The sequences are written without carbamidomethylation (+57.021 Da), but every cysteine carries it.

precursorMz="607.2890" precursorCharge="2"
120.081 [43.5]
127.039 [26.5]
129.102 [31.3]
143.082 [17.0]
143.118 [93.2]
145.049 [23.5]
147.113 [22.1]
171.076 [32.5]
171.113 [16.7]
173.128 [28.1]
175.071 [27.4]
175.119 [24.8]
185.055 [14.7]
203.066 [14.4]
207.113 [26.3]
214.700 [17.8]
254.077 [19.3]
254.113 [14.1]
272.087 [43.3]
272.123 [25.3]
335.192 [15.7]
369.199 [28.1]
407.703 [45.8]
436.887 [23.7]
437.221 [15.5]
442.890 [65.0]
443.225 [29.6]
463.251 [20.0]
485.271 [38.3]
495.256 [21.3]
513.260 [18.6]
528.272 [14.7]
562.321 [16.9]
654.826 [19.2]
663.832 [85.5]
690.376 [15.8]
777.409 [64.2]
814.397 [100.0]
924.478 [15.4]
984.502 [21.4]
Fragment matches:
ion	m/z
immonium F	120.08
y1-H2O	129.10
y1	147.11
a2	175.07
b2-H2O	185.06
b2	203.07
b3-H2O	272.09
y3	335.19
internal SQVQ	443.23
y4	463.25
y5	562.32
y6	690.38
y7	777.41
y8	924.48
Sequence: DSSFSQVQSTK - almost certain
Modified residues: none; Calculated mass: 1212.5622 Da; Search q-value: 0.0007; Species: Xenopus laevis; Neutral mass: 1212.563 Da; Stretches of unproven order: D1-S2, S9-T10

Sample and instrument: Sample species: Xenopus laevis. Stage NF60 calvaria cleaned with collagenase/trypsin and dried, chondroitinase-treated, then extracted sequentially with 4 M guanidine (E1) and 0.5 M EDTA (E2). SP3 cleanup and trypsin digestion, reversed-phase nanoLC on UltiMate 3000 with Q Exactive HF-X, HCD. Sample conditions: material: calvaria bone (frontoparietal); time: stage NF60 (metamorphic tadpole). Enzyme: trypsin. Spectra were recorded on Q Exactive HF-X using HCD fragmentation.